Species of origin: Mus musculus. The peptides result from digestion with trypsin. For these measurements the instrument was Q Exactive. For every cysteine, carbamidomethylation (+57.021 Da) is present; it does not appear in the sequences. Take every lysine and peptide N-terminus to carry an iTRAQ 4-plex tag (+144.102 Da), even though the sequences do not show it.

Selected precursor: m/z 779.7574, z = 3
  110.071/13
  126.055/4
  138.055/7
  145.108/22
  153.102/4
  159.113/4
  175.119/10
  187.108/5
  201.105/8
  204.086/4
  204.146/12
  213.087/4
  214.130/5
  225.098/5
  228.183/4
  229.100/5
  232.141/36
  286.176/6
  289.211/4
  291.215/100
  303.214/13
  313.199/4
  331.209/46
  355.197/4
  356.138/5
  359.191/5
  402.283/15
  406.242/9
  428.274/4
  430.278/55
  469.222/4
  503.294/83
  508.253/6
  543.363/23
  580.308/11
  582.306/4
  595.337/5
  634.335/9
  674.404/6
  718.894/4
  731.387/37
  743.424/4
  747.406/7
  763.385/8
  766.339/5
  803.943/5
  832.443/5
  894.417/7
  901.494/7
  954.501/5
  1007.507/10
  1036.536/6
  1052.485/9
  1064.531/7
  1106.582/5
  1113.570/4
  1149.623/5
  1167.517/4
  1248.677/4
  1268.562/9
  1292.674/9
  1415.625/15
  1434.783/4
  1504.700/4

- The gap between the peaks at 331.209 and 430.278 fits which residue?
  That is a gap of 99.069, so it matches valine (V) (residue mass 99.068).

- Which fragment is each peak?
  y1 at 291.215; y2 at 406.242; y3 at 503.294; y4 at 634.335; y5 at 731.387; y7 at 901.494; y9 at 1113.570; y14^2 at 832.443; y16^2 at 954.501; b1 at 232.141; b2 at 331.209; b3 at 430.278; b4 at 543.363; b5 at 674.404; b12^2 at 718.894; b13^2 at 747.406; b14^2 at 803.943; b2-18 at 313.199; b6-18 at 743.424; a1 at 204.146; a2 at 303.214; a3 at 402.283; internal PM-28 at 201.105; internal PD at 213.087; internal GR at 214.130; internal SH at 225.098; internal PM at 229.100; internal MSH at 356.138; internal LMSH at 469.222; H immonium at 110.071; tag ion at 145.108

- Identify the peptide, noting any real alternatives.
  SVVLMSHLGRPDGIPMPDK, probability 99%

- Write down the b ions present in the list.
  b1, b2, b3, b4, b5, b12, b13 and b14.

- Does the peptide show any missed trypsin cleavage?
  There are none.